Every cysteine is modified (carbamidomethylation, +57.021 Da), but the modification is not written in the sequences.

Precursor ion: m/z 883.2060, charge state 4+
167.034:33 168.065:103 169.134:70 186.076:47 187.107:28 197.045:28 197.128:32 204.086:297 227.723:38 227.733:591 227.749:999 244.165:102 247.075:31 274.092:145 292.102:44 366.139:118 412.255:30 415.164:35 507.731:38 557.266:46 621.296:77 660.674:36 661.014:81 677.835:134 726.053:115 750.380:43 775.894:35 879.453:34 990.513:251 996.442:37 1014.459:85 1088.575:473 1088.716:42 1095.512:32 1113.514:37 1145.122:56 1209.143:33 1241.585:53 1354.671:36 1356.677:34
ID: EASKPSPAMDVQLPVPSQEVPARPSVMTSTPAPK 0.60
Neutral mass: 3528.795 Da
Fragment annotation: 244.165 y2; 412.255 y4; 990.513 y19++; 660.674 y19+++; 1088.575 y21++; 726.053 y21+++; 1145.122 y22++; 1209.143 y23++; 1014.459 b10; 507.731 b10++; 1113.514 b11; 557.266 b11++; 1241.585 b12; 621.296 b12++; 1354.671 b13; 677.835 b13++; 775.894 b15++; 750.380 b8-H2O; 996.442 b10-H2O; 1095.512 b11-H2O; 415.164 int(PAMD); 661.014 y19+++ iso1

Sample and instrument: Enzymatic digestion was performed using trypsin. Precursor fragmentation: HCD.